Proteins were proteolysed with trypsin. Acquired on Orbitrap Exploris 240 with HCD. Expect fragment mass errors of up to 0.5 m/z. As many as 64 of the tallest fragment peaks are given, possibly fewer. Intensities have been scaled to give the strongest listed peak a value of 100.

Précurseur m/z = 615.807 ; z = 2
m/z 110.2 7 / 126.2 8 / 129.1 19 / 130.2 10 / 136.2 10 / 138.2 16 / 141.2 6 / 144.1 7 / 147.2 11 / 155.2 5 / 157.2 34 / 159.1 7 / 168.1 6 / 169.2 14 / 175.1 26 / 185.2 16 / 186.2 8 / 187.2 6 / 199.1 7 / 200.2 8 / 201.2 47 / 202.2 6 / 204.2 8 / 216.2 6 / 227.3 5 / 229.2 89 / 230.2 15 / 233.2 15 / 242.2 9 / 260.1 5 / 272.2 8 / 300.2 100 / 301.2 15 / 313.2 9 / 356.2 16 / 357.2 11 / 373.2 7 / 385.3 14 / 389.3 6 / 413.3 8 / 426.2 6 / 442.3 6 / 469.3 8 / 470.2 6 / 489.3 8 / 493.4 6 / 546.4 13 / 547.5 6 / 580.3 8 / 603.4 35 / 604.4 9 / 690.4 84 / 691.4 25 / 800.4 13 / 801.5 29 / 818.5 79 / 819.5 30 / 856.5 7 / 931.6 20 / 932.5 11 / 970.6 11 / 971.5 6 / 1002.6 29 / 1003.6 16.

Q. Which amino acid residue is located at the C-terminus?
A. Arginine (R).

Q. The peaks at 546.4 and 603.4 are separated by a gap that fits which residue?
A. The interval measures 57.0 and matches glycine (G), residue mass 57.0.

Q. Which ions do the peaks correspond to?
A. 175.1 -> y1, 489.3 -> y4, 546.4 -> y5, 603.4 -> y6, 690.4 -> y7, 818.5 -> y8, 931.6 -> y9, 1002.6 -> y10, 229.2 -> b2, 300.2 -> b3, 413.3 -> b4, 157.2 -> y1-H2O, 800.4 -> y8-H2O, 801.5 -> y8-NH3, 201.2 -> a2, 272.2 -> a3, 385.3 -> a4, 547.5 -> y5 M+1, 604.4 -> y6 M+1, 691.4 -> y7 M+1, 819.5 -> y8 M+1, 932.5 -> y9 M+1, 1003.6 -> y10 M+1

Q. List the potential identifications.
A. VEAIQSGGGQER 99%